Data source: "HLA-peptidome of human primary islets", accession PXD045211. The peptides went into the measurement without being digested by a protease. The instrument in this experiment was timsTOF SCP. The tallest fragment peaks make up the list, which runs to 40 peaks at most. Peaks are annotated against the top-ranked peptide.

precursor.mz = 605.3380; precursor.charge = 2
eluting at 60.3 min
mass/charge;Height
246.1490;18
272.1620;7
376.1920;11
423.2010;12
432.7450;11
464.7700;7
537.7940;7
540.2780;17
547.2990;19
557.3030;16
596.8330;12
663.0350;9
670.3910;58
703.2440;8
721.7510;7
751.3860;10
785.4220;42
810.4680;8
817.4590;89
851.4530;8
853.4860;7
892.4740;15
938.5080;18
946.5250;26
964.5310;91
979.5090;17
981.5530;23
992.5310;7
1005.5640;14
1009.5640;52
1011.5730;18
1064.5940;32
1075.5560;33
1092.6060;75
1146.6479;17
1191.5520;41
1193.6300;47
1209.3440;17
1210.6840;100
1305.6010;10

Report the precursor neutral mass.
1208.661 Da, calculated as (m/z − 1.00728) × 2.

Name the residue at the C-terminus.
V, that is, valine.

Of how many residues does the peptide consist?
Peptide length = 10 residues.

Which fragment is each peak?
246.1490 [y2]; 272.1620 [b3]; 376.1920 [y3-NH3]; 423.2010 [FFQ internal]; 537.7940 [b9-H2O^2+]; 540.2780 [y4]; 557.3030 [b5]; 596.8330 [prec-NH3^2+]; 670.3910 [b6]; 817.4590 [b7]; 938.5080 [y7]; 946.5250 [b8-H2O]; 964.5310 [b8]; 992.5310 [y8-NH3]; 1009.5640 [y8]; 1064.5940 [a9]; 1075.5560 [b9-NH3]; 1092.6060 [b9]

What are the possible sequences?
{"SLAERLFFQV": "99%"}

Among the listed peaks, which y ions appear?
y2, y4, y7 and y8.

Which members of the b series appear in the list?
b3, b5, b6, b7, b8 and b9.

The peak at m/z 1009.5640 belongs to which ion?
m/z 1009.5640: y8, the last 8 residues (AERLFFQV), charge 1+.